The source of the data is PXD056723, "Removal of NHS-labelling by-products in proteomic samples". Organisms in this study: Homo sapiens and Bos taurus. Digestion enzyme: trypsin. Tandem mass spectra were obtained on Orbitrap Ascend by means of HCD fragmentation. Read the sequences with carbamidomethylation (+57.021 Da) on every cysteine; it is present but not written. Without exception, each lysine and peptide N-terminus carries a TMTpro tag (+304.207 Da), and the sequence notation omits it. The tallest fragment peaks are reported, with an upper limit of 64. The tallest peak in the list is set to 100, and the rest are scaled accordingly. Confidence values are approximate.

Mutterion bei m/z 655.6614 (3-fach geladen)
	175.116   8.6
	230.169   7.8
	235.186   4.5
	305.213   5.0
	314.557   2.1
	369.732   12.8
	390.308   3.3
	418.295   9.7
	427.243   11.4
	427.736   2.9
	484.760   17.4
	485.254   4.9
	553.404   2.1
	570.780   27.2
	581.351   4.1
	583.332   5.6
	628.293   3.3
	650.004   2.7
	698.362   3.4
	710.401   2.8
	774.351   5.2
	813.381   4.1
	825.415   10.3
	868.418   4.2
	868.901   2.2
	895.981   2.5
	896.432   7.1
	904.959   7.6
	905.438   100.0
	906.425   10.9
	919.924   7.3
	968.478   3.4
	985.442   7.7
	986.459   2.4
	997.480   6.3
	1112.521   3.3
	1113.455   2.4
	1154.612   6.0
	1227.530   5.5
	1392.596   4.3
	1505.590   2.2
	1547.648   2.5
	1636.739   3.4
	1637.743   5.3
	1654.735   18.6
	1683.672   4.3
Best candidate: IYEDGDDDMKR
Estimated confidence: confident
Alternatives: none
Matched intensity: 36% | Precursor neutral mass: 1963.962 Da
Annotated peaks:
175.116 → y1
305.213 → whole tag
369.732 → y3^2
390.308 → a1
418.295 → b1
427.243 → y4^2
484.760 → y5^2
570.780 → y7^2
581.351 → b2
628.293 → y8^2
650.004 → prec-NH3^3
710.401 → b3
774.351 → y10^2
825.415 → b4
997.480 → b6
1112.521 → b7
1227.530 → b8